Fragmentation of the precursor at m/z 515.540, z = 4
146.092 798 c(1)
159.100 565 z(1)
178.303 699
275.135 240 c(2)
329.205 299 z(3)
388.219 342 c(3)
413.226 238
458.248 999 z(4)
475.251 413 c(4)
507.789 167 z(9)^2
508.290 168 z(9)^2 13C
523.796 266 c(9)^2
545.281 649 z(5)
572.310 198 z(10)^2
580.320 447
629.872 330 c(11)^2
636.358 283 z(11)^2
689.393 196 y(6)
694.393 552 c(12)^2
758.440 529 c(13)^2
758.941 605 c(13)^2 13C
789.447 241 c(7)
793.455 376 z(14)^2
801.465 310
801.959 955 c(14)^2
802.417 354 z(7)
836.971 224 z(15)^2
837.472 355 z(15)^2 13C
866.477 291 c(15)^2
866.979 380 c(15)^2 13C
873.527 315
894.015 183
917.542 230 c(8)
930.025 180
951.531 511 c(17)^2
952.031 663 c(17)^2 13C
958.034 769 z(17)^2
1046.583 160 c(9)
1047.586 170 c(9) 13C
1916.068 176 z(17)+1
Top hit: QELSKVSKELVEKSEAVR
Confidence: 0.99
Modified residues: none
Molecular formula: C88H155N25O31
Theoretical neutral mass: 2058.1321 Da
Share of listed intensity explained: 85%
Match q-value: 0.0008
Protein: Ribosome-binding protein 1 (RRBP1, Q9P2E9)

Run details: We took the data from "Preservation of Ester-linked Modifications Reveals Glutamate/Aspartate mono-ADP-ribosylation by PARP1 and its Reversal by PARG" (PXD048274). organism=Homo sapiens. Sample details: strain: U2OS; material: cells; genotype: HPF1 knockout; treatment: hydrogen peroxide; dose: 2 mM; time: 10 min; extract: nuclear soluble fraction, mono-ADP-ribose peptide enrichment. The sample was digested using trypsin. Acquired on Orbitrap Fusion Lumos with ETD.